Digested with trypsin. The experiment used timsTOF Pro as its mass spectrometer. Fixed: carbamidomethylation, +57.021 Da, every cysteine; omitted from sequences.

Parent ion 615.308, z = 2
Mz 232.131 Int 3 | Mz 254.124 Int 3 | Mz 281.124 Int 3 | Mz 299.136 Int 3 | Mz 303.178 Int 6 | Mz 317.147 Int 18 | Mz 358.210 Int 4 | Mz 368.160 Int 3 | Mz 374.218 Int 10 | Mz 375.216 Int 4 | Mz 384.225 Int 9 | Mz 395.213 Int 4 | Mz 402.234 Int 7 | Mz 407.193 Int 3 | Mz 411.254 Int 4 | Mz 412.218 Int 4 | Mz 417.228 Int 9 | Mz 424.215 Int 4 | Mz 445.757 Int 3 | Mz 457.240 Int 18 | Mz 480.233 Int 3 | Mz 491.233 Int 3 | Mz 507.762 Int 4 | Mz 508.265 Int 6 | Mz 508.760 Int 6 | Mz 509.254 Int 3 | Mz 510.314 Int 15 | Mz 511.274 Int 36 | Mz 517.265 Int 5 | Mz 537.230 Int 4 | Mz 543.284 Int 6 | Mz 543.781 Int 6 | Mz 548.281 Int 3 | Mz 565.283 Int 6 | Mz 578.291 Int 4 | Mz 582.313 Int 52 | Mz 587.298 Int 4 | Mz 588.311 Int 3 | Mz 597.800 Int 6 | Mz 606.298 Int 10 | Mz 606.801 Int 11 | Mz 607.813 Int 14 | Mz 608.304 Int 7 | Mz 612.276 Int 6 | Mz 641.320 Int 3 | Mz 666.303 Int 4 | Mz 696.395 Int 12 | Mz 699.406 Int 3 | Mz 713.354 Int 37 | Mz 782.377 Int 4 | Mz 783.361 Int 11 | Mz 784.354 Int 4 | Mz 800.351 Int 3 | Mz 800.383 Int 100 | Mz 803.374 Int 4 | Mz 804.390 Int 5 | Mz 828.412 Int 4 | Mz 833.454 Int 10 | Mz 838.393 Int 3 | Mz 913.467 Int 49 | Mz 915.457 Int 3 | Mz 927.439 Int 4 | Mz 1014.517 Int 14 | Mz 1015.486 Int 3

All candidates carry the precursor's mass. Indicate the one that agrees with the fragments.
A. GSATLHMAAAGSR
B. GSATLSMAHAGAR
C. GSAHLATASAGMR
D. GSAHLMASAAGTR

B, peptide GSATLSMAHAGAR.

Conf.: 99%
Identified fragments: 299.136 is b4-H2O, 303.178 is y3, 317.147 is b4, 374.218 is y4, 412.218 is b5-H2O, 457.240 is y9 2+, 507.762 is y10 2+, 511.274 is y5, 517.265 is b6, 543.284 is y11 2+, 543.781 is y11 2+ M+1, 565.283 is y6-NH3, 578.291 is y12-NH3 2+, 582.313 is y6, 606.298 is p-H2O 2+, 606.801 is p-NH3 2+, 713.354 is y7, 782.377 is y8-H2O, 783.361 is y8-NH3, 800.383 is y8, 838.393 is b9-H2O, 913.467 is y9, 927.439 is b10, 1014.517 is y10